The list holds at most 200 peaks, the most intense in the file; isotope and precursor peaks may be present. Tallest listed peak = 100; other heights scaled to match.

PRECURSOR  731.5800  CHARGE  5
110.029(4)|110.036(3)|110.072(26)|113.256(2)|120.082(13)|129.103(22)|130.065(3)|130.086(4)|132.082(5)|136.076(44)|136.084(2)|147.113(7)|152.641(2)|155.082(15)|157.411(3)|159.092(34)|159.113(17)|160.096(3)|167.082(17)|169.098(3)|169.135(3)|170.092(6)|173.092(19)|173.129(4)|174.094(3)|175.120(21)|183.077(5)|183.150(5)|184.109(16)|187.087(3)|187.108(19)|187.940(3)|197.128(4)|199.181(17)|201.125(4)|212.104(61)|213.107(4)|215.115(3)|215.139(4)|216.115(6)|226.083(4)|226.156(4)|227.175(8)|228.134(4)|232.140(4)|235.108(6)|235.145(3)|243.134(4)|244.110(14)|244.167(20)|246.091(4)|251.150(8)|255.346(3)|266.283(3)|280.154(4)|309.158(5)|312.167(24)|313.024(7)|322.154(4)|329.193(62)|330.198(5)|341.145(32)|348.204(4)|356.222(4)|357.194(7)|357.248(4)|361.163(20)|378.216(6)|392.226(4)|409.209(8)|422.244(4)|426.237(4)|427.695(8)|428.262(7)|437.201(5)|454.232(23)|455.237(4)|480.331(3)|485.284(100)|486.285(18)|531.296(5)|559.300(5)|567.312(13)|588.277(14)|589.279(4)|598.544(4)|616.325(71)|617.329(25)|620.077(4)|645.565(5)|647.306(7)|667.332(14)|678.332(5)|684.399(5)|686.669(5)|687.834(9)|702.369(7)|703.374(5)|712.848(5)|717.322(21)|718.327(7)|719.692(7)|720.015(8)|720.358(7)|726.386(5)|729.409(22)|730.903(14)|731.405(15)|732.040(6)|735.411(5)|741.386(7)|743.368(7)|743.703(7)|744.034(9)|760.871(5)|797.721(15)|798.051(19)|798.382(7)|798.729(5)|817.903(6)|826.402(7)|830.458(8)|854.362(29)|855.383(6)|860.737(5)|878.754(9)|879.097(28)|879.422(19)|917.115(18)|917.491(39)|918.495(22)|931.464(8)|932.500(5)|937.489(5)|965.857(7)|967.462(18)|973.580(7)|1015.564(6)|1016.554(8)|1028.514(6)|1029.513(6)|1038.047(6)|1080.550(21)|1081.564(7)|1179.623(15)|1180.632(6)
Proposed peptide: EAPNPIHLTVDTSLQN[Deamidated]GRMSIKAYVSTLMGVPGR [50%]; else EAPN[Deamidated]PIHLTVDTSLQNGRMSIKAYVSTLMGVPGR [20%]; else EAPNPIHLTVDTSLQ[Deamidated]NGRMSIKAYVSTLMGVPGR [10%]; else EAPNPIHLTVDTSLQNGRMSIKAYVSTLMGVPGR selected as M+1 [5%]
Protein match: Eukaryotic translation initiation factor 3 subunit F (EIF3F, O00303)
Measured neutral mass: 3652.864 Da
Ions assigned (best match): 110.072 imm. H; 136.076 imm. Y; 173.092 a2; 174.094 a2 13C; 175.120 y1; 183.077 b2-H2O; 215.115 y2-NH3; 232.140 y2; 309.158 internal PNP; 312.167 y3-NH3; 329.193 y3; 330.198 y3 13C; 348.204 internal PIH; 422.244 internal PNPI; 428.262 y4; 485.284 y5; 486.285 y5 13C; 559.300 internal PNPIH; 616.325 y6; 617.329 y6 13C; 729.409 y7; 830.458 y8; 917.491 y9; 918.495 y9 13C; 1016.554 y10; 1029.513 b19-H2O++; 1179.623 y11; 1180.632 y11 13C

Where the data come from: Sample source (organism): Homo sapiens. Protease for the digest: trypsin. Fragmentation was done with HCD.